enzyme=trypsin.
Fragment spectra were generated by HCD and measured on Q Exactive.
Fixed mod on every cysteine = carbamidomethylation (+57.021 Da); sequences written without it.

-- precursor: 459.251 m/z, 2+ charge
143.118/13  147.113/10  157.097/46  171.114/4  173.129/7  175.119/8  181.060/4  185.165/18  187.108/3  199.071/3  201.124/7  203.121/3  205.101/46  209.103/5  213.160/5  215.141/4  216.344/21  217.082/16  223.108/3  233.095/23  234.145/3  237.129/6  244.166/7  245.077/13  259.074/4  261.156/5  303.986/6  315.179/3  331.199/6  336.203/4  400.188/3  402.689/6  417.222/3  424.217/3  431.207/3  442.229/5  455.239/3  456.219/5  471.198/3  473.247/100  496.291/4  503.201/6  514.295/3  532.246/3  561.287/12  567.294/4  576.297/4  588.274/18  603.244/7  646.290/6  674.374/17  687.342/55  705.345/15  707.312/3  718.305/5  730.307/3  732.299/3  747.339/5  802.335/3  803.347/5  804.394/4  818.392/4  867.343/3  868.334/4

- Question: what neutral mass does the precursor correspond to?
  It is 916.487 Da, since (m/z − 1.00728) × 2 gives that value.

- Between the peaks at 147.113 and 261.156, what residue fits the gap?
  The gap is 114.043, which matches asparagine (N), residue mass 114.043.

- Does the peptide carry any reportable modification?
  Nope.

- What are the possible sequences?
  LVEESVNK
Confidence in the match: 0.98

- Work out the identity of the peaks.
  y_6-H2O (687.342) | a_2 (185.165) | y_6 (705.345) | y_1 (147.113) | b_2 (213.160) | y_2 (261.156) | y_5 (576.297)

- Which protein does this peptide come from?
  R3H domain-containing protein 2 (R3HDM2, A0JNC2), residues 21 to 28.

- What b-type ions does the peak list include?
  b2.